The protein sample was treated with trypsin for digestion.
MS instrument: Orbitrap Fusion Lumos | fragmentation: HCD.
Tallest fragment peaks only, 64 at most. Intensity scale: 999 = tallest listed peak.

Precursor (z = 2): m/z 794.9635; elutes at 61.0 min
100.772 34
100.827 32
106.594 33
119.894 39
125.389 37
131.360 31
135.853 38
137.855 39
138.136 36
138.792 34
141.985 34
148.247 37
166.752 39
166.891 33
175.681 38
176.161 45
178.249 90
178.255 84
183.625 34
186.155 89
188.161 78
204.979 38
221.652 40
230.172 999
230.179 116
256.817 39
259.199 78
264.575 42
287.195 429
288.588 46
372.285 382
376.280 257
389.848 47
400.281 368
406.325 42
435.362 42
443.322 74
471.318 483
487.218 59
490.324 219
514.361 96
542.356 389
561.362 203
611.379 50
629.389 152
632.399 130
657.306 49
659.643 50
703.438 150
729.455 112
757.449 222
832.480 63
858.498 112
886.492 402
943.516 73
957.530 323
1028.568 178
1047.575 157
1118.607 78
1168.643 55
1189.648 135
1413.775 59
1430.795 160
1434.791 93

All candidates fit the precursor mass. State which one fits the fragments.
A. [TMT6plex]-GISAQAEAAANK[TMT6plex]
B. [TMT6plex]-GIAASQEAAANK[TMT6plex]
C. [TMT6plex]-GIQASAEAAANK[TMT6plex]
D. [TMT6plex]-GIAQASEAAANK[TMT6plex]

Option: B; peptide: [TMT6plex]-GIAASQEAAANK[TMT6plex]. The b and y ions that match come to 13 for A, 18 for B, 13 for C and 15 for D.

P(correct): 99%
Marked peaks:
- y1, 376.280
- y2, 490.324
- y3, 561.362
- y4, 632.399
- y5, 703.438
- y6, 832.480
- y8, 1047.575
- y9, 1118.607
- y10, 1189.648
- b1, 287.195
- b2, 400.281
- b3, 471.318
- b4, 542.356
- b5, 629.389
- b6, 757.449
- b7, 886.492
- b8, 957.530
- b9, 1028.568
- y7-NH3, 943.516
- b5-H2O, 611.379
- a1, 259.199
- a2, 372.285
- a3, 443.322
- a4, 514.361
- a6, 729.455
- a7, 858.498
- tag ion, 230.172